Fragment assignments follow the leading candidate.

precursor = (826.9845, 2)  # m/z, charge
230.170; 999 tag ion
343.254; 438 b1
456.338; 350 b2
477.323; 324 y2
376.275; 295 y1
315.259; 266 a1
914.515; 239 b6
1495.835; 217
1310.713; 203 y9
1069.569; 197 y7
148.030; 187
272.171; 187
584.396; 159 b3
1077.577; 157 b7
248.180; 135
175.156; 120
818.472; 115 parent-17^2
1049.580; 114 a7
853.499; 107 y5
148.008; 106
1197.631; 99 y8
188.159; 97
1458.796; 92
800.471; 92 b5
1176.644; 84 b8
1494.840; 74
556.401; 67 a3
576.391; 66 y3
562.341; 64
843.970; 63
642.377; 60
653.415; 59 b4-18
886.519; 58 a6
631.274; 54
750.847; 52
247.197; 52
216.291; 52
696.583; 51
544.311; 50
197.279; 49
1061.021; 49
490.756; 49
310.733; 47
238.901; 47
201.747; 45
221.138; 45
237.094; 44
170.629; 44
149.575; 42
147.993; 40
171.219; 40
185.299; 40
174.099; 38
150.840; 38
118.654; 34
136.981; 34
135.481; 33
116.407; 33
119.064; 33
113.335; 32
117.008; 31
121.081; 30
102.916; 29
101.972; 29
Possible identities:
1) [TMT6plex]-LLQSENYVTK[TMT6plex]: 99%
PTMs: a TMT 6/10/11-plex tag on the N-terminus and a TMT 6/10/11-plex tag on K10
Elemental formula: C69[13C]8H127N15[15N]2O22
Theoretical neutral mass: 1651.9551 Da
Precursor error: -0.4 ppm
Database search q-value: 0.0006
Order not shown by the fragments: S4-E5

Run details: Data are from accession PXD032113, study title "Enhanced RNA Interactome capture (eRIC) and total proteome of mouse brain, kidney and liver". Biological source: Mus musculus. Sample conditions: strain: C57BL/6J; genotype: wild type. The enzyme used for digestion was trypsin. Tandem mass spectra were obtained on Orbitrap Fusion Lumos.